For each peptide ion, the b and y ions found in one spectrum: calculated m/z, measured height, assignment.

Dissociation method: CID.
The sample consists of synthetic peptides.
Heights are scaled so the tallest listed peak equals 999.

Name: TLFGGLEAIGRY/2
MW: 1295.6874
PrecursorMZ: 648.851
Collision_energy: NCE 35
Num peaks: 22
215.139 60 b2
338.182 40 y2
362.207 50 b3
395.204 420 y3
419.229 30 b4
476.250 20 b5
508.288 160 y4
541.785 450 y10^2
558.314 999 b11^2
579.325 190 y5
589.334 80 b6
598.327 60 y11^2
708.367 220 y6
718.377 80 b7
789.414 100 b8
821.452 70 y7
878.473 100 y8
902.498 240 b9
935.495 270 y9
959.520 30 b10
1082.563 310 y10
1115.621 50 b11

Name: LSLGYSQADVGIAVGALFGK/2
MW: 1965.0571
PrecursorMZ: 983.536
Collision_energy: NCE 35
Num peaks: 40
351.203 110 y3
371.229 20 b4
464.287 110 y4
516.316 50 y11^2
534.292 70 b5
535.324 100 y5
573.830 40 y12^2
592.345 470 y6
609.348 20 y13^2
621.324 40 b6
673.377 40 y14^2
691.414 270 y7
716.893 50 y15^2
749.383 70 b7
762.451 639 y8
798.425 80 y16^2
820.420 110 b8
826.936 90 y17^2
875.535 170 y9
883.478 300 y18^2
926.994 140 y19^2
932.556 999 y10
935.447 160 b9
1031.625 230 y11
1034.515 220 b10
1091.537 60 b11
1146.652 440 y12
1204.621 170 b12
1217.689 440 y13
1275.658 110 b13
1345.747 170 y14
1374.726 160 b14
1431.748 30 b15
1432.779 410 y15
1502.785 60 b16
1595.843 60 y16
1615.869 60 b17
1652.864 40 y17
1762.937 60 b18
1819.959 30 b19

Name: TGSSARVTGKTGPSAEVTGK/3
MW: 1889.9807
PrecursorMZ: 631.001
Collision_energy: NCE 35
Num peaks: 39
204.134 70 y2
246.108 20 b3
305.182 150 y3
394.711 360 y8^2
404.250 200 y4
423.222 40 y9^2
473.746 310 y10^2
523.783 539 b11^2
533.293 110 y5
537.793 80 y11^2
552.294 370 b12^2
560.279 120 b6
566.304 110 y12^2
600.820 40 b13^2
604.330 190 y6
616.828 360 y13^2
644.336 20 b14^2
659.347 180 b7
666.362 30 y14^2
679.855 10 b15^2
691.362 200 y7
744.412 250 y15^2
760.395 360 b8
779.931 140 y16^2
788.415 749 y8
793.910 200 b17^2
817.416 290 b9
823.447 170 y17^2
844.434 230 b18^2
845.436 999 y9
866.963 310 y18^2
872.945 210 b19^2
895.474 160 y19^2
945.511 759 b10
946.484 989 y10
1046.559 40 b11
1074.579 10 y11
1103.580 60 b12
1131.600 20 y12

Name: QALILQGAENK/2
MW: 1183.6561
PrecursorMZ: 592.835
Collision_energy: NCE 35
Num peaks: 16
200.103 38 b2
261.156 77 y2
313.187 154 b3
390.198 77 y3
426.271 115 b4
436.745 38 y8^2
461.235 38 y4
493.287 38 y9^2
518.257 538 y5
539.355 77 b5
646.315 423 y6
667.414 77 b6
724.435 38 b7
759.400 999 y7
872.484 269 y8
985.568 154 y9

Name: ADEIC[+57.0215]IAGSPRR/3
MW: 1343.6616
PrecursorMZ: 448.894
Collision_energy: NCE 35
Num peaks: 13
187.071 130 b2
258.156 30 y4^2
286.667 80 y5^2
316.114 90 b3
322.185 70 y6^2
378.727 80 y7^2
429.198 90 b4
515.305 340 y4
572.326 30 y5
579.806 999 y10^2
585.782 20 b11^2
589.229 10 b5
637.320 180 y11^2

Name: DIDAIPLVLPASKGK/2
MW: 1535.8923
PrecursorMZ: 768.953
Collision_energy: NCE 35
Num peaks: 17
229.118 20 b2
344.145 100 b3
415.182 310 b4
505.324 50 y10^2
528.266 130 b5
561.866 20 y11^2
587.351 80 y6
597.384 40 y12^2
654.898 30 y13^2
700.435 70 y7
711.440 20 y14^2
799.504 30 y8
837.472 30 b8
912.588 20 y9
950.556 30 b9
1009.640 999 y10
1122.724 30 y11

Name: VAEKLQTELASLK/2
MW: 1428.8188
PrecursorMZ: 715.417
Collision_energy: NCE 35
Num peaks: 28
260.197 40 y2
300.155 60 b3
335.200 10 b6^2
347.229 100 y3
418.266 100 y4
428.250 130 b4
506.787 60 b9^2
531.350 190 y5
541.334 310 b5
542.306 70 b10^2
565.843 430 y10^2
585.822 20 b11^2
630.364 370 y11^2
642.364 30 b12^2
660.393 130 y6
665.882 290 y12^2
669.393 140 b6
761.440 400 y7
770.441 50 b7
889.499 709 y8
899.483 100 b8
1002.583 999 y9
1012.567 70 b9
1083.604 120 b10
1130.678 100 y10
1170.636 70 b11
1259.721 50 y11
1283.721 80 b12

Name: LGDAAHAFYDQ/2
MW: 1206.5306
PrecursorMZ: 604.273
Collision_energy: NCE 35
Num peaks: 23
262.103 110 y2
286.140 40 b3
357.177 30 b4
392.193 20 b8^2
425.167 180 y3
426.188 50 y7^2
428.214 30 b5
473.725 100 b9^2
519.220 30 y9^2
531.238 999 b10^2
547.731 50 y10^2
565.273 100 b6
572.235 190 y4
636.310 110 b7
643.272 40 y5
780.331 60 y6
783.378 629 b8
851.368 40 y7
922.405 40 y8
946.442 539 b9
1037.432 30 y9
1061.469 649 b10
1094.454 10 y10

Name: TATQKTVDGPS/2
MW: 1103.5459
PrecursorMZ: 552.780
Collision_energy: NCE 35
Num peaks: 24
173.092 50 b2
203.103 111 y2
260.124 101 y3
265.650 20 b5^2
274.140 61 b3
375.151 131 y4
402.198 61 b4
416.214 30 y8^2
423.222 30 b8^2
451.733 61 b9^2
466.738 949 y9^2
474.219 81 y5
500.259 999 b10^2
502.256 61 y10^2
530.293 161 b5
575.267 131 y6
631.341 61 b6
703.362 212 y7
730.409 262 b7
831.421 121 y8
845.436 222 b8
902.458 192 b9
932.468 222 y9
999.511 61 b10

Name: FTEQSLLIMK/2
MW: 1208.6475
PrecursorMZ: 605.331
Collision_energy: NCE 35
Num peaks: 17
249.123 240 b2
278.153 270 y2
378.166 50 b3
391.237 360 y3
481.273 150 y8^2
504.321 420 y4
506.225 160 b4
593.257 130 b5
617.405 140 y5
704.438 470 y6
706.341 100 b6
819.425 190 b7
832.496 420 y7
932.509 200 b8
961.539 999 y8
1062.586 190 y9
1063.549 170 b9